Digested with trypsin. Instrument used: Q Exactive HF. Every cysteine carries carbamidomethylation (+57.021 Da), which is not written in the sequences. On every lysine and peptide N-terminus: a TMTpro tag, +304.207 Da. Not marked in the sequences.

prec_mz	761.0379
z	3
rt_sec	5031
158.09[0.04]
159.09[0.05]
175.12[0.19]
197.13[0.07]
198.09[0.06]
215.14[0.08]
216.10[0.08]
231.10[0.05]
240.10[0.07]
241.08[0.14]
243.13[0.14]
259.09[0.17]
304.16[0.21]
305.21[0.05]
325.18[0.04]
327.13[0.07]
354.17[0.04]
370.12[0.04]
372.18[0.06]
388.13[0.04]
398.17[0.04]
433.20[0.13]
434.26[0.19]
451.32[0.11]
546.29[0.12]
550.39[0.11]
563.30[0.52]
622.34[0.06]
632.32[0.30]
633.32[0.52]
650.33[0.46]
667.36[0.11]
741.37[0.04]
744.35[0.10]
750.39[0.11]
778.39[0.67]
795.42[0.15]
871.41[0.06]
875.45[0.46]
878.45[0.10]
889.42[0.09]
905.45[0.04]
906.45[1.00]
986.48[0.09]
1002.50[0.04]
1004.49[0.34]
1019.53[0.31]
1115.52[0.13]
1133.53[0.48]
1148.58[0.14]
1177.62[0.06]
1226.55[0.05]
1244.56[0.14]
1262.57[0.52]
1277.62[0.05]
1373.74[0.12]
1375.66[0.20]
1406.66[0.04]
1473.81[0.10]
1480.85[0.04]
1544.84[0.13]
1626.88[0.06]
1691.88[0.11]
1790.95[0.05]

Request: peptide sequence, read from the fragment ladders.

The neutral mass calculated from the precursor m/z 761.0379 and charge 3+ is 2280.092 Da.

Take water plus a proton (19.018) as the start and read the y series from the C-terminus:
y1 175.12: +156.10 = R
y2 304.16: +129.04 = E
y3 433.20: +129.04 = E
y4 546.29: +113.09 = L/I
y5 633.32: +87.03 = S
y7 875.45: +242.13 = a gap, perhaps E + L/I
y8 1004.49: +129.04 = E
y9 1133.53: +129.04 = E
y10 1262.57: +129.04 = E
y11 1375.66: +113.09 = L/I
Delta (MH+ - last y): 905.44 = residues not identified by this step

Take a proton (1.007) as the start and read the b series from the N-terminus:
b1 434.26: +433.25 = E with the terminal +304.21
b2 563.30: +129.04 = E
b3 650.33: +87.03 = S
b4 778.39: +128.06 = Q
b5 906.45: +128.06 = Q
b6 1019.53: +113.08 = L/I
b7 1148.58: +129.05 = E
b8 1277.62: +129.04 = E
b9 1406.66: +129.04 = E

These steps get as far as EESQQLEEE[242.13 Da]SLEER, leaving the gaps open. Read L as L or I.

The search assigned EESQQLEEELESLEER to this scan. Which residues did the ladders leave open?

LE weighs 242.127, for the gap of 242.13.
The whole peptide comes to 2280.093 Da, against 2280.092 measured.

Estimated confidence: 99%
Fragment matches:
158.09: y1-NH3
175.12: y1
198.09: internal SQ-H2O
215.14: internal LE-CO
216.10: internal SQ
231.10: internal EE-CO
241.08: internal EE-H2O
243.13: internal LE
259.09: internal EE
304.16: y2
305.21: cleaved tag
354.17: internal LEE-H2O
370.12: internal EEE-H2O
372.18: internal LEE
388.13: internal EEE
433.20: y3
434.26: b1
546.29: y4
563.30: b2
622.34: a3
632.32: b3-H2O
633.32: y5
650.33: b3
744.35: y6-H2O
750.39: a4
778.39: b4
875.45: y7
878.45: a5
889.42: b5-NH3
906.45: b5
986.48: y8-H2O
1002.50: b6-NH3
1004.49: y8
1019.53: b6
1115.52: y9-H2O
1133.53: y9
1148.58: b7
1244.56: y10-H2O
1262.57: y10
1277.62: b8
1375.66: y11
1406.66: b9